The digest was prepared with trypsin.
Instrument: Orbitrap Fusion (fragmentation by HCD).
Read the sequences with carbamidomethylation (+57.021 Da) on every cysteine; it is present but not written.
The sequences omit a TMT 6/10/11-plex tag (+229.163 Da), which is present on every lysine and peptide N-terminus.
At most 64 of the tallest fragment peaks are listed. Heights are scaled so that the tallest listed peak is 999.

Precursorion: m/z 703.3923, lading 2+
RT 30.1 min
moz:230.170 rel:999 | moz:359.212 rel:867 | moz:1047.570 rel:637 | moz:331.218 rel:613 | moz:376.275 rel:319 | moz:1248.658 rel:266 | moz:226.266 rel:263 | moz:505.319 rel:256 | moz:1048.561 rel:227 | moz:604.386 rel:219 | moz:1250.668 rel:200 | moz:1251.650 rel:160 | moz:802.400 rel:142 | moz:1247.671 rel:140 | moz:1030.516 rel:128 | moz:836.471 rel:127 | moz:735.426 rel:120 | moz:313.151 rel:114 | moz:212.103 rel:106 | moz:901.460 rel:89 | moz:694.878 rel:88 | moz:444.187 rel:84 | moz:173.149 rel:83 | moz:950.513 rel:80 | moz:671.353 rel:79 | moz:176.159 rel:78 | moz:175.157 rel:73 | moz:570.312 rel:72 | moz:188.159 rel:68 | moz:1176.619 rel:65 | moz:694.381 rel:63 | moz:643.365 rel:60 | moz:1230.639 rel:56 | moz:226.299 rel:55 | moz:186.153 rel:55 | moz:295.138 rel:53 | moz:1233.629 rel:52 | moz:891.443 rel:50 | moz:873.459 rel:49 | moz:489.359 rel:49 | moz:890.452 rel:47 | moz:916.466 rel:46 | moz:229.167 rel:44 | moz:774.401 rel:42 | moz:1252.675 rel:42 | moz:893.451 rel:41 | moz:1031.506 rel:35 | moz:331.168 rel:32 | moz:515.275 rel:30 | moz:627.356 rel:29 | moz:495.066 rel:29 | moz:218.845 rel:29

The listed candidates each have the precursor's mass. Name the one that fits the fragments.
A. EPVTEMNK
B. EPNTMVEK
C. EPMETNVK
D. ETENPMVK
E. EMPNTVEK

Choice B (EPNTMVEK). The b and y ions that match come to 6 for A, 13 for B, 5 for C, 4 for D and 8 for E.

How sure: confident, 99%
Ion assignments:
int. PN 212.103
intact tag 230.170
int. PNT-H2O 295.138
int. PNT 313.151
a(1) 331.218
b(1) 359.212
y(1) 376.275
int. PNTM 444.187
y(2) 505.319
y(7)-H2O++ 515.275
b(3) 570.312
y(3) 604.386
a(4) 643.365
b(4) 671.353
prec-H2O++ 694.381
prec-NH3++ 694.878
y(4) 735.426
a(5) 774.401
b(5) 802.400
y(5) 836.471
b(6) 901.460
y(6) 950.513
b(7) 1030.516
y(7) 1047.570